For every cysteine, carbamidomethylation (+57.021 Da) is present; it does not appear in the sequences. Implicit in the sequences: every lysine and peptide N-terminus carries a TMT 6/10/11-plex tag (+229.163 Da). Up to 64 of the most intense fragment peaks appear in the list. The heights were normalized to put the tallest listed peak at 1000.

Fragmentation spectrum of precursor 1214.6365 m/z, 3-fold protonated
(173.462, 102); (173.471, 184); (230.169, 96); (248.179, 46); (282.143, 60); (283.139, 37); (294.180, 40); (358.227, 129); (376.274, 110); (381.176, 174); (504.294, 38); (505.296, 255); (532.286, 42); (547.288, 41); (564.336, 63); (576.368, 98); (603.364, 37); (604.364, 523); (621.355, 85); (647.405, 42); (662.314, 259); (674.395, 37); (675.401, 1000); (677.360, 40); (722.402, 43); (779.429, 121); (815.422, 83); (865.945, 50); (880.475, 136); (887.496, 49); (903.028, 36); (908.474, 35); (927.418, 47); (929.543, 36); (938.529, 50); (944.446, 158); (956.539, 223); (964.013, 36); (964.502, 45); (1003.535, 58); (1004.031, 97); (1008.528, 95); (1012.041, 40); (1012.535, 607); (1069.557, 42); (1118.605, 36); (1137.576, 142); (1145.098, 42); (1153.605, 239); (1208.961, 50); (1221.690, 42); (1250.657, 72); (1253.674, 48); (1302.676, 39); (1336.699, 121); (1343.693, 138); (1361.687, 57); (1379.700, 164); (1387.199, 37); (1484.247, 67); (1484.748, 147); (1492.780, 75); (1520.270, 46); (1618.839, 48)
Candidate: QFVAPPSPPADPANPPVTHIEIEQTGTGGMK
Estimated probability: 99%
Competing matches: none in contention
Modified residues: only the fixed ones
Formula: C157[13C]8H259N39[15N]2O49S
Theoretical neutral mass: 3640.8965 Da
Precursor mass error: -2.4 ppm
Species: Chaetomium thermophilum
Neutral mass: 3640.888 Da
What each peak is:
y1	376.274
y3	564.336
y4	621.355
y5	722.402
y6	779.429
y7	880.475
y8	1008.528
y9	1137.576
y10	1250.657
y11	1379.700
y12	1492.780
y13++	815.422
y14++	865.945
y16++	964.013
y17++	1012.535
y18++	1069.557
y20++	1153.605
y24++	1343.693
y25++	1387.199
y27++	1484.247
b1	358.227
b2	505.296
b3	604.364
b4	675.401
b7	956.539
b10	1221.690
b11	1336.699
b14	1618.839
y11-H2O	1361.687
y17-H2O++	1003.535
y17-NH3++	1004.031
y20-NH3++	1145.098
b7-H2O	938.529
a3	576.368
a4	647.405
precursor-NH3+++	1208.961
PPS internal	282.143
PAN internal	283.139
PPV internal	294.180
PPAD internal	381.176
PPVTH internal	532.286
PPSPPA internal	547.288
PVTHIE internal	677.360
tag ion	230.169
y27++ iso1	1484.748

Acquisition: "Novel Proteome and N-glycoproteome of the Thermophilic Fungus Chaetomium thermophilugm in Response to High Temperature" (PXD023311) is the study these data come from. The origin of the sample is Thermochaetoides thermophila. Experimental condition: strain: CGMCC 3.17990; material: mycelium; medium: CCM medium; time: 3 days growth; temperature: 30, 50 and 55 °C mixed in one TMT set; fraction: 1. The digesting enzyme was trypsin. For these measurements the instrument was Q Exactive Plus and fragmentation was done by HCD.